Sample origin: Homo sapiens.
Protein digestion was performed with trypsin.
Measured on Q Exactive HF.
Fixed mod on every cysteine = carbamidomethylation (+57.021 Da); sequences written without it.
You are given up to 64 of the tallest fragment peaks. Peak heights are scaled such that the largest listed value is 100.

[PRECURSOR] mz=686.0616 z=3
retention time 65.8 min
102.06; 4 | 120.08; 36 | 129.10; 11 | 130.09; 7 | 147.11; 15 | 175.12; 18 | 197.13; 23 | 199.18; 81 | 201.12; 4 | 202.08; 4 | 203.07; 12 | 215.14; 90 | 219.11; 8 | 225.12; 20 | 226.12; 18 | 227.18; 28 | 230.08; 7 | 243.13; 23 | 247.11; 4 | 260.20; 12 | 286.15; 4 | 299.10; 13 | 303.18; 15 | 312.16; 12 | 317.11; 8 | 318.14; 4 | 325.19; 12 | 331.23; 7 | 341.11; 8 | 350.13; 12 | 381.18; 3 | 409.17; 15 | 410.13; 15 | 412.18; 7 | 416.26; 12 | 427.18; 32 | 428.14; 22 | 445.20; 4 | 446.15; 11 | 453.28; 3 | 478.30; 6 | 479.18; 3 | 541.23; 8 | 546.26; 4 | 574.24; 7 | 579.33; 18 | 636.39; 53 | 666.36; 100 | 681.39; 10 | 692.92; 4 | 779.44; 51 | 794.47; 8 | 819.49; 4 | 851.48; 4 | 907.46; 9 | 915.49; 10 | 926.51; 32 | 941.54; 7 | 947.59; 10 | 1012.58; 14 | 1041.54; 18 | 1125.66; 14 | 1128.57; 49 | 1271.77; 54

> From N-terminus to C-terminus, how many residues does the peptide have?
It contains 18 residues.

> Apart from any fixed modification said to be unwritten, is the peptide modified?
None.

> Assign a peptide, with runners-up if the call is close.
ILEDNSIPQVKDIIFAIK
Confidence in the match: 99%

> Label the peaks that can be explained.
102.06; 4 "imm(E)" | 120.08; 36 "imm(F)" | 129.10; 11 "y1-H2O" | 130.09; 7 "y1-NH3" | 147.11; 15 "y1" | 175.12; 18 "?" | 197.13; 23 "?" | 199.18; 81 "a2" | 201.12; 4 "?" | 202.08; 4 "?" | 203.07; 12 "?" | 215.14; 90 "?" | 219.11; 8 "?" | 225.12; 20 "?" | 226.12; 18 "?" | 227.18; 28 "b2" | 230.08; 7 "?" | 243.13; 23 "?" | 247.11; 4 "?" | 260.20; 12 "y2" | 286.15; 4 "?" | 299.10; 13 "internal DNS-H2O" | 303.18; 15 "?" | 312.16; 12 "?" | 317.11; 8 "internal DNS" | 318.14; 4 "?" | 325.19; 12 "internal PQV" | 331.23; 7 "y3" | 341.11; 8 "?" | 350.13; 12 "?" | 381.18; 3 "?" | 409.17; 15 "?" | 410.13; 15 "?" | 412.18; 7 "?" | 416.26; 12 "?" | 427.18; 32 "?" | 428.14; 22 "?" | 445.20; 4 "?" | 446.15; 11 "internal EDNS" | 453.28; 3 "internal PQVK" | 478.30; 6 "y4" | 479.18; 3 "?" | 541.23; 8 "?" | 546.26; 4 "?" | 574.24; 7 "?" | 579.33; 18 "?" | 636.39; 53 "y11++" | 666.36; 100 "?" | 681.39; 10 "?" | 692.92; 4 "y12++" | 779.44; 51 "?" | 794.47; 8 "?" | 819.49; 4 "y7" | 851.48; 4 "?" | 907.46; 9 "?" | 915.49; 10 "y16++" | 926.51; 32 "?" | 941.54; 7 "?" | 947.59; 10 "y8" | 1012.58; 14 "?" | 1041.54; 18 "?" | 1125.66; 14 "?" | 1128.57; 49 "?" | 1271.77; 54 "y11"

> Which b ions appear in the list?
b2.

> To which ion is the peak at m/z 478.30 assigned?
You are looking at y4 at m/z 478.30, which corresponds to the last 4 residues (FAIK), charge 1+.

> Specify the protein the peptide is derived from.
Pyruvate dehydrogenase E1 component subunit beta, mitochondrial (PDHB, P11177), residues 337 to 354.